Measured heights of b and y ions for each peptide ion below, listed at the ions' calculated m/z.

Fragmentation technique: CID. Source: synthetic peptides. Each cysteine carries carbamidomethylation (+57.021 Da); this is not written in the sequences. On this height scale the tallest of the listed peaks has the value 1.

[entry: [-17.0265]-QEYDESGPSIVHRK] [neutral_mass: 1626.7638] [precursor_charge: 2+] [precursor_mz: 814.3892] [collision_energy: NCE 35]
241.082	0.01 <b2+>
303.214	0.13 <y2+>
404.145	0.08 <b3+>
418.759	0.04 <y7++>
440.273	0.58 <y3+>
447.269	0.11 <y8++>
490.785	0.27 <y9++>
519.172	0.25 <b4+>
539.341	0.81 <y4+>
555.307	1.00 <y10++>
612.820	0.15 <y11++>
648.215	0.17 <b5+>
652.425	0.16 <y5+>
663.286	0.03 <b12++>
694.352	0.26 <y12++>
735.247	0.12 <b6+>
739.457	0.12 <y6+>
741.336	0.44 <b13++>
758.873	0.03 <y13++>
792.268	0.20 <b7+>
836.510	0.37 <y7+>
889.321	0.02 <b8+>
893.532	0.54 <y8+>
976.353	0.01 <b9+>
980.564	0.38 <y9+>
1089.437	0.02 <b10+>
1109.606	0.05 <y10+>
1188.505	0.22 <b11+>
1224.633	0.03 <y11+>
1325.564	0.24 <b12+>
1481.666	0.07 <b13+>

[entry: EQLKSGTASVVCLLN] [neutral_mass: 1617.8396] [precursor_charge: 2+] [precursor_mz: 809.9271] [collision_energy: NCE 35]
246.145	0.06 <y2+>
258.108	0.01 <b2+>
359.229	0.09 <y3+>
371.193	0.02 <b3+>
451.733	0.01 <b9++>
499.287	0.03 <b4+>
501.267	0.03 <b10++>
519.260	0.28 <y4+>
550.801	0.03 <b11++>
586.320	0.06 <b5+>
618.328	0.30 <y5+>
624.834	0.07 <y12++>
630.816	0.10 <b12++>
643.341	0.06 <b6+>
681.376	0.11 <y13++>
687.358	0.34 <b13++>
717.396	0.14 <y6+>
743.900	1.00 <b14++>
744.389	0.74 <b7+>
745.406	0.16 <y14++>
815.426	0.03 <b8+>
875.466	0.11 <y8+>
902.458	0.10 <b9+>
976.513	0.05 <y9+>
1001.526	0.24 <b10+>
1033.535	0.05 <y10+>
1100.595	0.52 <b11+>
1120.567	0.12 <y11+>
1248.662	0.05 <y12+>
1260.625	0.09 <b12+>
1361.746	0.06 <y13+>
1373.709	0.18 <b13+>

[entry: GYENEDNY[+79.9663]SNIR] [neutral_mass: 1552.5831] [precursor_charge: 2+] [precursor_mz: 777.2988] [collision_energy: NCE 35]
221.092	0.02 <b2+>
288.203	0.10 <y2+>
350.135	0.05 <b3+>
402.246	0.14 <y3+>
464.178	0.06 <b4+>
481.192	0.01 <y7++>
489.278	0.65 <y4+>
545.714	0.02 <y8++>
593.220	0.28 <b5+>
602.735	0.30 <y9++>
667.256	0.37 <y10++>
708.247	0.11 <b6+>
732.308	0.42 <y5+>
748.788	0.07 <y11++>
822.290	0.07 <b7+>
846.351	0.46 <y6+>
961.378	1.00 <y7+>
1065.320	0.19 <b8+>
1090.420	0.26 <y8+>
1152.352	0.04 <b9+>
1204.463	0.40 <y9+>
1266.395	0.05 <b10+>
1333.506	0.03 <y10+>
1379.479	0.16 <b11+>

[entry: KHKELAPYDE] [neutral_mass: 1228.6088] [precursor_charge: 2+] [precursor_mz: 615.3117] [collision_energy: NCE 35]
263.087	0.07 <y2+>
266.161	0.09 <b2+>
394.256	0.04 <b3+>
402.740	0.02 <b7++>
426.151	0.04 <y3+>
484.272	0.22 <b8++>
523.299	1.00 <b4+>
541.785	0.92 <b9++>
551.264	1.00 <y9++>
594.241	0.24 <y5+>
636.383	0.19 <b5+>
707.420	0.93 <b6+>
804.473	0.04 <b7+>
836.367	0.05 <y7+>
964.462	0.22 <y8+>
967.536	0.11 <b8+>
1082.563	0.03 <b9+>
1101.521	0.38 <y9+>

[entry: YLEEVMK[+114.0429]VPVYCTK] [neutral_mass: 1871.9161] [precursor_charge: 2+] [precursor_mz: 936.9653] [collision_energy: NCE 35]
277.155	0.01 <b2+>
406.197	0.02 <b3+>
408.191	0.05 <y3+>
535.240	0.05 <b4+>
571.254	0.13 <y4+>
602.308	0.02 <b9++>
620.315	0.01 <y9++>
634.308	0.08 <b5+>
651.842	0.01 <b10++>
669.849	0.02 <y10++>
670.323	0.02 <y5+>
734.370	0.02 <y11++>
765.349	0.08 <b6+>
767.376	1.00 <y6+>
798.892	0.05 <y12++>
855.434	0.01 <y13++>
863.913	0.01 <b13++>
866.444	0.35 <y7+>
1007.487	0.18 <b7+>
1106.555	0.45 <b8+>
1108.582	0.20 <y8+>
1203.608	0.01 <b9+>
1239.622	0.30 <y9+>
1302.676	0.08 <b10+>
1338.691	0.09 <y10+>
1465.740	0.05 <b11+>
1467.733	0.03 <y11+>
1625.770	0.02 <b12+>

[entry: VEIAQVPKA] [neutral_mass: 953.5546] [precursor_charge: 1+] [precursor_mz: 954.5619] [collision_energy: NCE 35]
315.203	0.19 <y3+>
342.202	0.20 <b3+>
413.239	0.17 <b4+>
414.271	0.17 <y4+>
541.298	0.35 <b5+>
542.330	0.04 <y5+>
613.367	0.17 <y6+>
640.366	1.00 <b6+>
726.451	0.28 <y7+>
737.419	0.02 <b7+>
855.493	0.03 <y8+>
865.514	0.63 <b8+>

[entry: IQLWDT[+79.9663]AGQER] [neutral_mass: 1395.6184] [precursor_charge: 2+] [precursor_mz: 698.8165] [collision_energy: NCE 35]
242.150	0.53 <b2+>
280.643	0.04 <y5++>
304.162	0.11 <y2+>
355.234	0.45 <b3+>
371.150	0.06 <y6++>
428.663	0.15 <y7++>
432.220	0.14 <y3+>
489.242	0.61 <y4+>
521.703	0.04 <y8++>
541.313	0.26 <b4+>
560.279	0.26 <y5+>
578.245	0.37 <y9++>
642.274	0.67 <y10++>
656.340	0.36 <b5+>
741.293	0.22 <y6+>
837.354	0.05 <b6+>
856.320	0.60 <y7+>
908.391	0.10 <b7+>
965.413	0.09 <b8+>
1042.399	0.72 <y8+>
1093.471	0.07 <b9+>
1155.483	1.00 <y9+>
1222.514	0.04 <b10+>

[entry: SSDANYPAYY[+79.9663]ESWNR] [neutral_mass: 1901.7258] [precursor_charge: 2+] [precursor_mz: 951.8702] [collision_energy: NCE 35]
475.241	0.03 <y3+>
562.273	0.03 <y4+>
633.253	0.03 <y9++>
638.242	0.14 <b6+>
691.316	0.05 <y5+>
771.806	0.03 <y11++>
806.332	0.02 <b8+>
807.325	0.03 <y12++>
864.838	0.02 <y13++>
908.354	0.01 <y14++>
934.345	0.22 <y6+>
969.395	0.03 <b9+>
1097.409	0.07 <y7+>
1168.446	0.04 <y8+>
1212.425	0.02 <b10+>
1265.499	1.00 <y9+>
1341.467	0.02 <b11+>
1428.562	0.13 <y10+>
1542.605	0.02 <y11+>
1614.578	0.01 <b13+>
1728.669	0.02 <y13+>

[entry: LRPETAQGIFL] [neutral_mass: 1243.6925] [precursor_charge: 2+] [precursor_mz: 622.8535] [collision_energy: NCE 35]
270.192	0.08 <b2+>
279.170	0.40 <y2+>
427.230	0.03 <b8++>
449.276	0.03 <y4+>
483.772	0.33 <b9++>
496.288	0.02 <b4+>
557.306	1.00 <b10++>
566.311	0.02 <y10++>
577.334	0.05 <y5+>
597.336	0.03 <b5+>
648.372	0.01 <y6+>
668.373	0.05 <b6+>
749.419	0.01 <y7+>
796.431	0.10 <b7+>
853.453	0.05 <b8+>
966.537	0.71 <b9+>
975.515	0.15 <y9+>
1113.605	0.02 <b10+>

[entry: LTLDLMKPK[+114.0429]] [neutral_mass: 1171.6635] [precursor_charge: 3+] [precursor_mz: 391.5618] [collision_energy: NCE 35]
179.608	0.03 <y2++>
215.139	0.40 <b2+>
243.655	0.09 <y3++>
261.156	0.11 <y1+>
309.176	0.07 <y4++>
328.223	0.05 <b3+>
358.208	0.31 <y2+>
365.718	0.15 <y5++>
408.238	0.05 <b7++>
423.231	0.12 <y6++>
443.250	0.12 <b4+>
479.773	1.00 <y7++>
486.303	0.52 <y3+>
530.297	0.92 <y8++>
556.334	0.10 <b5+>
617.344	0.26 <y4+>
687.375	0.09 <b6+>
730.428	0.14 <y5+>
815.470	0.01 <b7+>
845.455	0.08 <y6+>